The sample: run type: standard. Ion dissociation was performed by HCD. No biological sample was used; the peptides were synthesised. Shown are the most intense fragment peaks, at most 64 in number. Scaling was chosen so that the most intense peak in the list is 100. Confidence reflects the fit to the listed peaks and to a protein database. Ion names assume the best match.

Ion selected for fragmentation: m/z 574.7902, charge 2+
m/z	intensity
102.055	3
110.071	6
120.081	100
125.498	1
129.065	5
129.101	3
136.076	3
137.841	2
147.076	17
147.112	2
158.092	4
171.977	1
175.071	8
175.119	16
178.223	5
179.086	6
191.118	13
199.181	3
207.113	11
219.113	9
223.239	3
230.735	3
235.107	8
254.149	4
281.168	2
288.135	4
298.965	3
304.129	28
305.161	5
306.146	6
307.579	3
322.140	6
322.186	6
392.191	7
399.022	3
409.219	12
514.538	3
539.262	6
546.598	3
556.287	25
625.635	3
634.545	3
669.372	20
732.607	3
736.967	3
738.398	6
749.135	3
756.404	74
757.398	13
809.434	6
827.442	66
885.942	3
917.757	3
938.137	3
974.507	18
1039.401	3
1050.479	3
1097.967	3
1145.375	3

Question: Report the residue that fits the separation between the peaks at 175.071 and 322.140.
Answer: Subtraction gives 147.069, which matches the residue mass of phenylalanine (F) (147.068).

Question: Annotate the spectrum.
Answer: 175.119 (y1+), 322.186 (y2+), 409.219 (y3+), 556.287 (y4+), 669.372 (y5+), 756.404 (y6+), 827.442 (y7+), 974.507 (y8+), 175.071 (b2+), 322.140 (b3+), 158.092 (y1-NH3+), 305.161 (y2-NH3+), 392.191 (y3-NH3+), 539.262 (y4-NH3+), 738.398 (y6-H2O+), 809.434 (y7-H2O+), 304.129 (b3-H2O+), 147.076 (a2+), 191.118 (int FA-CO), 207.113 (int SF-CO), 219.113 (int FA), 235.107 (int SF), 288.135 (int SFA-H2O), 306.146 (int SFA), 120.081 (imm. F)

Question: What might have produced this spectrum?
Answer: SSFASLFSFR
Probability correct: 99%

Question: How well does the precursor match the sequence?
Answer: The expected m/z is 574.7904, making the error -0.3 ppm.

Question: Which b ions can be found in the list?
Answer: b2 and b3.

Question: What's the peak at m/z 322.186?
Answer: The peak at m/z 322.186 is the ion y2+, which here means the last 2 residues (FR), charge 1+.

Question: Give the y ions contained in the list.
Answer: y1, y2, y3, y4, y5, y6, y7 and y8.